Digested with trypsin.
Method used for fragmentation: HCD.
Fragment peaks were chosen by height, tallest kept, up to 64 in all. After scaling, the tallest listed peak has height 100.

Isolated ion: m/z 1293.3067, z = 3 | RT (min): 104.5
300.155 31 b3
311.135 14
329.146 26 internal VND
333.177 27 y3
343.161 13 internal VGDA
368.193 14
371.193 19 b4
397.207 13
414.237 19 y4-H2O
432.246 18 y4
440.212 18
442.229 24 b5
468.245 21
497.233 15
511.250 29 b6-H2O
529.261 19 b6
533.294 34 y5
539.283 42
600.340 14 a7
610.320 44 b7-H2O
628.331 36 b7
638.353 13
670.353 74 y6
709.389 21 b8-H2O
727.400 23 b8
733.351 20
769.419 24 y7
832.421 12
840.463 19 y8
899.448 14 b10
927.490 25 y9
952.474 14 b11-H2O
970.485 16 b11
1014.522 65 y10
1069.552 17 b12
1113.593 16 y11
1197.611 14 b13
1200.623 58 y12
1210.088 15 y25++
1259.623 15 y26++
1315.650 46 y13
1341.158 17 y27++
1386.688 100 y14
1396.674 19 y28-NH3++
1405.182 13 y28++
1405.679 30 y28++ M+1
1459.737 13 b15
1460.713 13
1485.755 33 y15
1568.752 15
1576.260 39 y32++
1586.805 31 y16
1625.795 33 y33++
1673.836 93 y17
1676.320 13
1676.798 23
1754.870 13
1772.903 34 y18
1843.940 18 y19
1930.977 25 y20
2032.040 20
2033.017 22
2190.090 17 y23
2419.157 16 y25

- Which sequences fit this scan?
  1. LEGAASVVGDAVQYVNDSATSAVSTVADSVSSAVHTVGEK [99%]

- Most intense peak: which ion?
  Peak m/z 1386.688 -> y14: the last 14 residues (ADSVSSAVHTVGEK), charge 1+.

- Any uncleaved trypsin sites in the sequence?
  Zero missed sites.

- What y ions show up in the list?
  y3, y4, y5, y6, y7, y8, y9, y10, y11, y12, y13, y14, y15, y16, y17, y18, y19, y20, y23, y25, y26, y27, y28, y32 and y33.

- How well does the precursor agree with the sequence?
  The error is +3.0 ppm, given a calculated m/z of 1293.3028.